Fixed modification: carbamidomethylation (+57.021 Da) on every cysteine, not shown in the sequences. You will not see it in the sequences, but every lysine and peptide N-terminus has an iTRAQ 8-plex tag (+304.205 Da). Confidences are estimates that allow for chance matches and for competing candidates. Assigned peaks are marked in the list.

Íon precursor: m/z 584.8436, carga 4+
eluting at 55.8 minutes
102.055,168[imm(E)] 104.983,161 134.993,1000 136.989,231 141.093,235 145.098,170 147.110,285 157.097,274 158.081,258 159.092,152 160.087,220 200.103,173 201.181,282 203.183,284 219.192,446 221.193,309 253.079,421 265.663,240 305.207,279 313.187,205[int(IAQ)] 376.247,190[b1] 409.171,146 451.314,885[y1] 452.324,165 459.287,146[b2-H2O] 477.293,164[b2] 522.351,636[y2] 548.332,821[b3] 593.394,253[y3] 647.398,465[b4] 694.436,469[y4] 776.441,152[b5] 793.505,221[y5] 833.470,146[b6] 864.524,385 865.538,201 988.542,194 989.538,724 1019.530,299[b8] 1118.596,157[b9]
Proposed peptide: ATAVEGADVIAQLVTAAK - 99%
Modified residues: only the fixed ones; Theoretical neutral mass: 2335.3572 Da; Precursor mass error: -5.1 ppm; Explained intensity: 43%; Protein's organism: Penaeus vannamei; Measured neutral mass: 2335.345 Da; Order not fixed by the main ion series: A7-D8, I10-L13

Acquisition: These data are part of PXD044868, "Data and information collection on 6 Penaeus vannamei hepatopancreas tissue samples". The sample was taken from Penaeus vannamei. Recorded for this sample: material: hepatopancreas; treatment: white spot syndrome virus infection; time: 12 h post infection. Protease used: trypsin. Spectra from Q Exactive HF.